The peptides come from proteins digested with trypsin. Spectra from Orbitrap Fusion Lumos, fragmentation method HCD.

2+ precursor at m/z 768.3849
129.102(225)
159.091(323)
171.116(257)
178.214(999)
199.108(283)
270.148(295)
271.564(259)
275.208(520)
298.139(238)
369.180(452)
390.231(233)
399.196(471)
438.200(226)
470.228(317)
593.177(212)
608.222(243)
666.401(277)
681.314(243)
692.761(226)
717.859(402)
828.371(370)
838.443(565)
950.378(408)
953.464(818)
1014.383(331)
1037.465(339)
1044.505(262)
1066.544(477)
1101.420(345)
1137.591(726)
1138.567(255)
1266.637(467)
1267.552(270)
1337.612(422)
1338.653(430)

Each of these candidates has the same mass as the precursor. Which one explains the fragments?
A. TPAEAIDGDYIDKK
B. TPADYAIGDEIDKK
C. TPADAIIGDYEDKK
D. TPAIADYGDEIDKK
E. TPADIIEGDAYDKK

Answer: A
b and y ions with a match: 11 for A, 6 for B, 6 for C, 6 for D and 6 for E.

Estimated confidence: 0.99
Peaks accounted for: y2 275.208, y3 390.231, y7 838.443, y8 953.464, y9 1066.544, y10 1137.591, y11 1266.637, y13 2+ 717.859, b2 199.108, b3 270.148, b4 399.196, b5 470.228, y1-H2O 129.102, a2 171.116, int. PAEA 369.180